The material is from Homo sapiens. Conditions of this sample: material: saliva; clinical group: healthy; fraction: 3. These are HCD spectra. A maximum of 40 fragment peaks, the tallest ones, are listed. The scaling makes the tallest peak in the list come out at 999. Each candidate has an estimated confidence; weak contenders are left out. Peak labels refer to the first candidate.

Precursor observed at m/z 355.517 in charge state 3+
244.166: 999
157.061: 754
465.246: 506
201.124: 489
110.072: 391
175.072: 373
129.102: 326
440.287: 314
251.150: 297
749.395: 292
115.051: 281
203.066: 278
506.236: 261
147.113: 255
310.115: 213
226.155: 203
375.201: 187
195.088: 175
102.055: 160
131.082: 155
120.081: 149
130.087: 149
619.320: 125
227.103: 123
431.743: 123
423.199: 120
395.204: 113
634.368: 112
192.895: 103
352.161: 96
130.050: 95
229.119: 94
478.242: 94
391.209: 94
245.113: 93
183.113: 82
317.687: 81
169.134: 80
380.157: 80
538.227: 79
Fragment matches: 147.113 -> y1, 244.166 -> y2, 440.287 -> y4, 634.368 -> y6, 317.687 -> y6(2+), 749.395 -> y7, 375.201 -> y7(2+), 431.743 -> y8(2+), 203.066 -> b2, 129.102 -> y1-H2O, 130.087 -> y1-NH3, 226.155 -> y2-H2O, 175.072 -> a2, 310.115 -> DGH internal, 391.209 -> GHPV internal, 423.199 -> LDGH internal, 110.072 -> imm H
Assignment: SDLDGHPVPK
Confidence in the match: 99%
Molecular formula: C46H73N13O16
Explained intensity: 50%
Bond coverage: 6 of 9
From protein: Transketolase (TKT, P29401)
Order not fixed by the main ion series: S1-D2, G5-H6, P7-V8